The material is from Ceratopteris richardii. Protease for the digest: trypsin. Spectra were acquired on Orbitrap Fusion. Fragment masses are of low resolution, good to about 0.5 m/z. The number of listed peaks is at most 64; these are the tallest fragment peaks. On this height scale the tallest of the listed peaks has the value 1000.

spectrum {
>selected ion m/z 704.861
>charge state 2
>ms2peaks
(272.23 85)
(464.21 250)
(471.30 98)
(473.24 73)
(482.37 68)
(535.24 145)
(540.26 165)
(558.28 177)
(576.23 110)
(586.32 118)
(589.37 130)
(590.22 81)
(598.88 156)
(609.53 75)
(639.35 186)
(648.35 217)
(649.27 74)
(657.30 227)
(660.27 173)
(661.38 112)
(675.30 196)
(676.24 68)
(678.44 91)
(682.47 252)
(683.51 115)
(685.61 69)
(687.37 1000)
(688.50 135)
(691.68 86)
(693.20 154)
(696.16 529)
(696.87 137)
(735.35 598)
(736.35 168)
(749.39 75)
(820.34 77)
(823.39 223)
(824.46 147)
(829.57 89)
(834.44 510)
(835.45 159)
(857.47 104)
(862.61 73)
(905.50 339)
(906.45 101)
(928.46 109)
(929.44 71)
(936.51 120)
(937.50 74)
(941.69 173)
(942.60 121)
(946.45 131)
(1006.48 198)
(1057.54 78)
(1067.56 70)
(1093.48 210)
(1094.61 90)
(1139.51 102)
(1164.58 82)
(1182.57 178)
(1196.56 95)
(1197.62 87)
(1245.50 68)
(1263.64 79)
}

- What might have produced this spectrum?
  IVMELYADTTPR (prob. 99%)

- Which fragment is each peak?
  272.23 = y2, 473.24 = b4, 558.28 = a5, 586.32 = b5, 589.37 = y5, 598.88 = y10++, 648.35 = y11++, 660.27 = y6, 696.16 = p-H2O++, 749.39 = b6, 820.34 = b7, 823.39 = y7, 824.46 = y7 M+1, 936.51 = y8, 937.50 = y8 M+1, 1196.56 = y10, 1197.62 = y10 M+1

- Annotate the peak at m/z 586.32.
  You are looking at b5 at m/z 586.32, which corresponds to the first 5 residues (IVMEL), charge 1+.

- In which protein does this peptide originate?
  Peptidyl-prolyl cis-trans isomerase (KP509_01G091900, A0A8T2VLW3), residues 20 to 31.